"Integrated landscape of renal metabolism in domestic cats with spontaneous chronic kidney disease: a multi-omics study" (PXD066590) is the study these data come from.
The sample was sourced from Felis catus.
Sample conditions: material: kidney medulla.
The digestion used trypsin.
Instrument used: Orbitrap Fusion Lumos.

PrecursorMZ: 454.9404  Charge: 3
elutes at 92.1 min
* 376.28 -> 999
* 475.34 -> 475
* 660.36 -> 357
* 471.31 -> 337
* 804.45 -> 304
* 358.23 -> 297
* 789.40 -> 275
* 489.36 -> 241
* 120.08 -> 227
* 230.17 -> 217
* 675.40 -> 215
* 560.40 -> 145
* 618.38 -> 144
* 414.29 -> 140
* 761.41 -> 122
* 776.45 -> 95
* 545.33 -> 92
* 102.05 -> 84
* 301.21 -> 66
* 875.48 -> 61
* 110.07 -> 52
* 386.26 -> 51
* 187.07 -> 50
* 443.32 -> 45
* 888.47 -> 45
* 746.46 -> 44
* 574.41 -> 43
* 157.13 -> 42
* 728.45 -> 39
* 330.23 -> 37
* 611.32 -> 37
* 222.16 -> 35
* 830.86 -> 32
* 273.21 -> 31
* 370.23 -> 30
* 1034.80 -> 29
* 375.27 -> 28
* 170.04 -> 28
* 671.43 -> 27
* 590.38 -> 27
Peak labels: 376.28 (y1 +K[+229.1629]); 475.34 (y2 +V); 574.41 (y3 +V); 301.21 (b1 +[+229.1629]-A); 414.29 (b2 +L); 545.33 (b3 +M); 660.36 (b4 +D); 789.40 (b5 +E); 888.47 (b6 +V); 273.21 (a1); 761.41 (a5); 102.05 (E immonium); 230.17 (intact tag)
Matches:
1. [+229.1629]-ALMDEVVK[+229.1629], high
Mass error: -0.0 ppm
Intensity explained: 52%
Bonds covered: 7 of 7
Observed mass: 1361.799 Da